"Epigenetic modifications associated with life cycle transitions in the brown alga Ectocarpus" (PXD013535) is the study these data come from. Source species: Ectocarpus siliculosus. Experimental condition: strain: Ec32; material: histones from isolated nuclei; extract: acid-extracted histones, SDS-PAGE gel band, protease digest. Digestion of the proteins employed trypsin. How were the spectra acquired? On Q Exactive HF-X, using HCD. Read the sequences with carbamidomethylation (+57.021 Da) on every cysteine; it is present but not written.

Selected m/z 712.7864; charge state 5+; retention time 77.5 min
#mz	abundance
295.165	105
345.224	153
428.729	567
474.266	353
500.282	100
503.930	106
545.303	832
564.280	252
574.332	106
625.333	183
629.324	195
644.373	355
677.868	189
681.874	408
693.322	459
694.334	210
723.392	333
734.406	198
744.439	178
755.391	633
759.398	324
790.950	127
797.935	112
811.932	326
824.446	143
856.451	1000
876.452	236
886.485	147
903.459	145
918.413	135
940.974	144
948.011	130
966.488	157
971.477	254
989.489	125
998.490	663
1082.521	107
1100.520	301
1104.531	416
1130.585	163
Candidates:
- LNQLKPVNYHFIIGSSTFLLKNEPLEEM(ox)LR	uncertain, 60%
Measured neutral mass: 3558.896 Da
Fragment annotation: 564.280 (y4); 693.322 (y5); 903.459 (y7); 824.446 (y13^2); 677.868 (b11^2); 734.406 (b12^2); 790.950 (b13^2); 886.485 (b23^3); 500.282 (y4-CH4SO); 629.324 (y5-CH4SO); 948.011 (b17-H2O^2)
Further peaks fit a co-eluting peptide: KLNAFGLKFDDLM(ox)IEEDPDVAEAVR/4 at m/z 713.61, with 345.224 (y3); 474.266 (y4); 545.303 (y5); 574.332 (b5); 644.373 (y6); 744.439 (b7); 759.398 (y7); 856.451 (y8); 971.477 (y9); 1100.520 (y10)